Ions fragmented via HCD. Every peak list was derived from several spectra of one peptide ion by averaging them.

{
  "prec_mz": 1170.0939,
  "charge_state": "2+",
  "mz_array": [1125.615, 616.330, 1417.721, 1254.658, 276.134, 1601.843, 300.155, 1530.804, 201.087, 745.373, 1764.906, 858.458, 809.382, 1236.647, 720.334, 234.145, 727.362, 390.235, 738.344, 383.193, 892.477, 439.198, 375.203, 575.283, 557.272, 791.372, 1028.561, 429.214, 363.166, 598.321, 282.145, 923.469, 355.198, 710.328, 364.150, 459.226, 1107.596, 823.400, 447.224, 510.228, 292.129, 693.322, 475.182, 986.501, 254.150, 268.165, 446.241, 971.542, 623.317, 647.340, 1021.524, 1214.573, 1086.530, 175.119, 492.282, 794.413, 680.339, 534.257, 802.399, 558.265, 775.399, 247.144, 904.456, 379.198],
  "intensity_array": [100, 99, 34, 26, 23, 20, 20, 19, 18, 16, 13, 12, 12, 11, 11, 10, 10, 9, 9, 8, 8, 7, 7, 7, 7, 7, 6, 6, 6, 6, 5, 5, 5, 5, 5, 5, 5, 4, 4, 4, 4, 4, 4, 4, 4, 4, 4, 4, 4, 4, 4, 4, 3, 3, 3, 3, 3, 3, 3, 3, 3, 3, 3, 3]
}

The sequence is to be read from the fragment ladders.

Precursor m/z 1170.0939 at 2+ works out to 2338.173 Da neutral mass.

The y ladder begins at 19.018 (water plus a proton) and is read from the C-terminus:
y2 234.145: +215.127 = maybe K + S; order not shown
y? 390.235: +156.090 = maybe R, or G + V; order not shown
y? 616.330: +226.095 = maybe E + P; order not shown
y? 745.373: +129.043 = E
y? 858.458: +113.085 = L/I
y? 971.542: +113.084 = L/I
y? 1028.561: +57.019 = G
y? 1125.615: +97.054 = P
y? 1254.658: +129.043 = E
y? 1417.721: +163.063 = Y
y? 1530.804: +113.083 = L/I
y? 1601.843: +71.039 = A
y? 1764.906: +163.063 = Y
The last y ion falls 574.27 short of MH+, which corresponds to an unread stretch

b ladder, read from the N-terminal end, beginning with a proton (1.007):
b2 201.087: +200.080 = maybe A + E, or C + P; order not shown
b3 300.155: +99.068 = V
b4 447.224: +147.069 = F
b5 575.283: +128.059 = Q
b6 738.344: +163.061 = Y
b7 809.382: +71.038 = A
b? 1214.573: +405.191 = an unread stretch

That gives {200.080}VFQYALYEPGLLE{226.095}{156.090}{215.127}; these steps do not settle the rest. I and L are not distinguished.

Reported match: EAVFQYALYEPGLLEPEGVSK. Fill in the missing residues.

- EA: calculated 200.080, observed 200.080
- PE: calculated 226.095, observed 226.095
- GV: calculated 156.090, observed 156.090
- SK: calculated 215.127, observed 215.127
The whole peptide comes to 2338.173 Da, against 2338.173 measured.

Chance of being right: 0.99
Annotation:
ion	m/z
b2	201.087
y2	234.145
VF internal	247.144
PGL internal	268.165
FQ internal	276.134
b3-H2O	282.145
QY internal	292.129
b3	300.155
QYA internal	363.166
VFQ internal	375.203
PEGV internal	383.193
y4	390.235
b4-H2O	429.214
FQY internal	439.198
AVFQ internal	446.241
b4	447.224
FQYA internal	510.228
b5-H2O	557.272
b5	575.283
y6-H2O	598.321
y6	616.330
b6-H2O	720.334
y7-H2O	727.362
b6	738.344
y7	745.373
b7-H2O	791.372
b7	809.382
y8	858.458
b8-H2O	904.456
y9	971.542
y10	1028.561
y11-H2O	1107.596
y11	1125.615
b10	1214.573
y12-H2O	1236.647
y12	1254.658
y13	1417.721
y14	1530.804
y15	1601.843
y16	1764.906